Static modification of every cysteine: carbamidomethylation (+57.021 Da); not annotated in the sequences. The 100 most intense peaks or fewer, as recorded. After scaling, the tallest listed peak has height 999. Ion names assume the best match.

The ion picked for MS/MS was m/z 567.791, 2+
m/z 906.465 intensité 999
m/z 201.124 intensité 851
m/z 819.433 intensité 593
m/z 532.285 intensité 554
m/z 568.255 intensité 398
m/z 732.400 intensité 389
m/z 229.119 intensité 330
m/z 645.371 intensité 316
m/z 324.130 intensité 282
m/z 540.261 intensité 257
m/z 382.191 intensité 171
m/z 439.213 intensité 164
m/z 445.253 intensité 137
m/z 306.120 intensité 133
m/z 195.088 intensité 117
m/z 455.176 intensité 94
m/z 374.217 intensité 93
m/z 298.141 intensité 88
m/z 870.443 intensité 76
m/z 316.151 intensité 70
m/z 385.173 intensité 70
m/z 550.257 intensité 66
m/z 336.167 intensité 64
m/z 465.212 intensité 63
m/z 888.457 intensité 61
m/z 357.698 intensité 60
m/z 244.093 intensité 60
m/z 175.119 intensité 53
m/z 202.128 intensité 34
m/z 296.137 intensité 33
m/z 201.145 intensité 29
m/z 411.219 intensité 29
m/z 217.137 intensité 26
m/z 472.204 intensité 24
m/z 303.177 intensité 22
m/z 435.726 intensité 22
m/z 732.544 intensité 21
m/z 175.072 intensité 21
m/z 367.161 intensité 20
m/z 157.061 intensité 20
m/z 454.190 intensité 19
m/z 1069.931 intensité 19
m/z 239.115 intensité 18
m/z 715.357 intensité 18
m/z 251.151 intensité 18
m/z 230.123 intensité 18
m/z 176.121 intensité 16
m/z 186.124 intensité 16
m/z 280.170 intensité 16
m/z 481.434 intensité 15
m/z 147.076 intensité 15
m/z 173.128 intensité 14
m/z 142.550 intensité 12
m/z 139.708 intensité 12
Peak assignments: y1 at 175.119, y2 at 303.177, y3 at 374.217, y4 at 445.253, y5 at 532.285, y6 at 645.371, y7 at 732.400, y8 at 819.433, y9 at 906.465, b2 at 229.119, b3 at 316.151, y7-H2O++ at 357.698, y9-H2O at 888.457, b3-H2O at 298.141, b4-H2O at 385.173, b5-H2O at 472.204, a2 at 201.124, internal SS-CO at 147.076, internal SS-H2O at 157.061, internal SS at 175.072, y1 isotope at 176.121, a2 isotope at 202.128, b2 isotope at 230.123
Top hit: DLSSSLSAAQR
Match confidence: confident, 99%
Mods: none
Molecular formula: C45H79N15O19
Monoisotopic mass: 1133.5677 Da
Intensity explained: 68%
Backbone bonds with an ion: 9 of 10
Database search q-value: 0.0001
Measured neutral mass: 1133.567 Da

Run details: Species listed for the study: Spodoptera frugiperda and Trichoplusia ni. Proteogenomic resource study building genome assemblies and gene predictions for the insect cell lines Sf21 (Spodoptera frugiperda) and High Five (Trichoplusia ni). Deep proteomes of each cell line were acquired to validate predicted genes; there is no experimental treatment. Recorded for this sample: strain: High Five; material: cells; extract: tryptic peptides, high pH reversed-phase prefractionated; method: MaxQuant Andromeda peak list, HCD FTMS. The protein sample was treated with trypsin for digestion. Fragment m/z values are singly charged equivalents where a charge could be assigned, and as recorded otherwise.